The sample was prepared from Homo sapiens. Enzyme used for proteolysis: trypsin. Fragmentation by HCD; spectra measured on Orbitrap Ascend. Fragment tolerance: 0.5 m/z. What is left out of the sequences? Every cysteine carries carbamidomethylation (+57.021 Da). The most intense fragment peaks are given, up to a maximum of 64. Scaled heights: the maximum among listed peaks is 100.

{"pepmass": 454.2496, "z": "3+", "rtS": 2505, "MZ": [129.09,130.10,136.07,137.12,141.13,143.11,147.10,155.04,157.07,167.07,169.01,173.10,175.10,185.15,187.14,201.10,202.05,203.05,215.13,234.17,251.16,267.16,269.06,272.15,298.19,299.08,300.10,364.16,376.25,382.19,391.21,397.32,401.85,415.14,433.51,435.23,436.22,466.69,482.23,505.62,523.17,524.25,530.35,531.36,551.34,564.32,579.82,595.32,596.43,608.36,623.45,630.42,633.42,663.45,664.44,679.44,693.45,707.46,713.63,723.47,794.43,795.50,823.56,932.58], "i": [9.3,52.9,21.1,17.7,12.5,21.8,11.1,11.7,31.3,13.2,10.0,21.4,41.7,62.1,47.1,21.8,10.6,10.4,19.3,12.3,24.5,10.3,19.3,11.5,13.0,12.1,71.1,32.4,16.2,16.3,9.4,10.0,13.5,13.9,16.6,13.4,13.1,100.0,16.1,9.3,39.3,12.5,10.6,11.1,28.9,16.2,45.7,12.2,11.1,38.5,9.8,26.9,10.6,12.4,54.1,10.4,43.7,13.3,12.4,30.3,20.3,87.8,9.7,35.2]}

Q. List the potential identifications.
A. TTLLHMLK[+8.0142]DDR[+10.0083], 0.99

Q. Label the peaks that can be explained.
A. 466.69: y7++, 795.50: y6, 300.10: y2, 185.15: y1, 664.44: y5, 579.82: y9++ or b10-H2O++, 175.10: a2, 523.17: y8++, 932.58: y7, 551.34: y4, 630.42: y10++, 415.14: y3, 298.19: b3-H2O, 531.36: b9++, 679.44: b6-H2O